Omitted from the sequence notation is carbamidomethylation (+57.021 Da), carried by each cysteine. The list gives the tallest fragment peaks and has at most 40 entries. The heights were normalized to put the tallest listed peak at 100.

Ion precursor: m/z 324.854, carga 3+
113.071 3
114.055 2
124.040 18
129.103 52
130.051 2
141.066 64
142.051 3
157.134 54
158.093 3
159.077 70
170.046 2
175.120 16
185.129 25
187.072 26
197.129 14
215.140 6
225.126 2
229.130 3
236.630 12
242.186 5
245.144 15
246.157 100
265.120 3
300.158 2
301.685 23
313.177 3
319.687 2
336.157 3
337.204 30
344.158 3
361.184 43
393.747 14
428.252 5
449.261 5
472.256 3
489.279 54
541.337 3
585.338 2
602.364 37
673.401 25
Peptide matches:
1) GELALKDAR, near certain, 99%
Mods: none
Molecular formula: C41H73N13O14
Monoisotopic mass: 971.5400 Da
Share of listed intensity explained: 76%
Precursor neutral mass: 971.540 Da
Residues the ladder does not order: G1-E2
Fragment matches: 175.120 = y1; 246.157 = y2; 361.184 = y3; 489.279 = y4; 245.144 = y4^2; 602.364 = y5; 301.685 = y5^2; 673.401 = y6; 337.204 = y6^2; 393.747 = y7^2; 187.072 = b2; 300.158 = b3; 158.093 = y1-NH3; 229.130 = y2-NH3; 344.158 = y3-NH3; 472.256 = y4-NH3; 236.630 = y4-NH3^2; 585.338 = y5-NH3; 449.261 = y8-H2O^2; 159.077 = a2; 157.134 = internal LA-CO; 185.129 = internal LA; 242.186 = internal LK; 428.252 = internal ALKD

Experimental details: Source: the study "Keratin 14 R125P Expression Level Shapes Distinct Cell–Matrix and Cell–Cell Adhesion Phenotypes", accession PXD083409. The sample material stems from Homo sapiens. The sample: material: integrin adhesion complexes from keratinocytes; time: 72 h culture; extract: DTBP-crosslinked integrin adhesion complex isolation, in-gel trypsin digestion. Enzyme: trypsin. These spectra were measured on Q Exactive HF.